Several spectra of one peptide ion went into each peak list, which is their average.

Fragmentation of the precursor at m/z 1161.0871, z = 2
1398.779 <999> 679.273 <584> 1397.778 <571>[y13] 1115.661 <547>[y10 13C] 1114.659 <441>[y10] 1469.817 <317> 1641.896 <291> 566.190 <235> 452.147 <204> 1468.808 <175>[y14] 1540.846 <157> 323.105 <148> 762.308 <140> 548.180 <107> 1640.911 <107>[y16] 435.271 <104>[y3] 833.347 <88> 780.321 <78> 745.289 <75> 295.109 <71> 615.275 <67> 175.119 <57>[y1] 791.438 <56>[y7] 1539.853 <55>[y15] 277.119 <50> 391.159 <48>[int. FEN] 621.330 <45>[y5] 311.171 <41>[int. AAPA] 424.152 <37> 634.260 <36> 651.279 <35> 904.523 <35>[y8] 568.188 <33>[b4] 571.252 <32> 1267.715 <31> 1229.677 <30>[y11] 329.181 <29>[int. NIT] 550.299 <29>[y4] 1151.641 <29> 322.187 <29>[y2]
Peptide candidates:
1. (+45.99)-MFENITAAPADPILGLADLFR	99%
Modified residues: methylthio (MMTS) blocking on the N-terminus; Formula: C105H165N25O30S2; Bonds covered: 14 of 20; Source protein: Aspartate aminotransferase (aspC, P00509); Location: 1-21; Taxon: Escherichia coli; Residues whose order the peaks leave open: M1-N4, P9-A10, P12-I13, G15-L16

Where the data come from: The sample comes from Escherichia coli. Note that fragmentation was by HCD.